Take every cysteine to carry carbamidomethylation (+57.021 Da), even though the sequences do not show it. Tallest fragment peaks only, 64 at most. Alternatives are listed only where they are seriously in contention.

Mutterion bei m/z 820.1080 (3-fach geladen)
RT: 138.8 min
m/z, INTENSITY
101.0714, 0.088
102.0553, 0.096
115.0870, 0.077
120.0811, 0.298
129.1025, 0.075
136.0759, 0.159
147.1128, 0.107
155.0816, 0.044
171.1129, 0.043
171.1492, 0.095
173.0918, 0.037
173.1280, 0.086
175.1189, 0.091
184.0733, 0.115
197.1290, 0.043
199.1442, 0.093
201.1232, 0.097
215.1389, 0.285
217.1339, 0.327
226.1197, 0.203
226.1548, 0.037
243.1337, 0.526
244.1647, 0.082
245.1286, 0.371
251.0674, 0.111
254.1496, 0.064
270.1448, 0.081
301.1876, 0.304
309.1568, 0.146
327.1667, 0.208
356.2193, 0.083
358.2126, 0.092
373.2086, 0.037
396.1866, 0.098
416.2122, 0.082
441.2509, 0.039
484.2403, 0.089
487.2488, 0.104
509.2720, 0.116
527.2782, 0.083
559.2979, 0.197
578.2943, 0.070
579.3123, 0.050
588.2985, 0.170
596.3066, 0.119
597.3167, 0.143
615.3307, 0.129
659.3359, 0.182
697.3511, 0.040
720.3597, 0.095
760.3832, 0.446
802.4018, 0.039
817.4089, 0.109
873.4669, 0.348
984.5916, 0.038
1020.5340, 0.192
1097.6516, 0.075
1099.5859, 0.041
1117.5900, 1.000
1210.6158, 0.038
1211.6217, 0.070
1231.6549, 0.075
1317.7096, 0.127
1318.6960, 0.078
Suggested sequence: IELSATPQTSISLPFITATADGPK
Confidence: confident
Competing matches: none close
Molecular formula: C110H180N26O37 | Precursor error: +0.8 ppm | Intensity explained: 76% | Taxon: Chlorella vulgaris | Neutral mass: 2457.302 Da
What each peak is: y11+ 1117.5900; b2+ 243.1337; y8+ 760.3832; int PF 245.1286; y9+ 873.4669; int PF-CO 217.1339; y3+ 301.1876; imm F 120.0811; a2+ 215.1389; int TPQ 327.1667; int PQ 226.1197; y11++ 559.2979; y10+ 1020.5340; y7+ 659.3359; y6+ 588.2985; int TPQ-H2O 309.1568; b6+ 615.3307; y13+ 1317.7096; y1+ 147.1128; y5+ 487.2488; int LS 201.1232; imm E 102.0553; int LPF 358.2126; imm Q 101.0714; int LS-CO 173.1280; b3+ 356.2193; int PQTSI 527.2782; y4+ 416.2122; y2+ 244.1647; int ATP 270.1448; y1-H2O+ 129.1025; b12-NH3+ 1211.6217; int GP 155.0816; y11-H2O+ 1099.5859; int AT 173.0918; y2-H2O+ 226.1548; int LSAT 373.2086

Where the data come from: organism=Chlorella vulgaris. Conditions of this sample: material: whole cells; treatment: spark discharge; extract: pellet; time: directly processed. The proteins underwent trypsin digestion. Instrument: Q Exactive; fragmentation: HCD.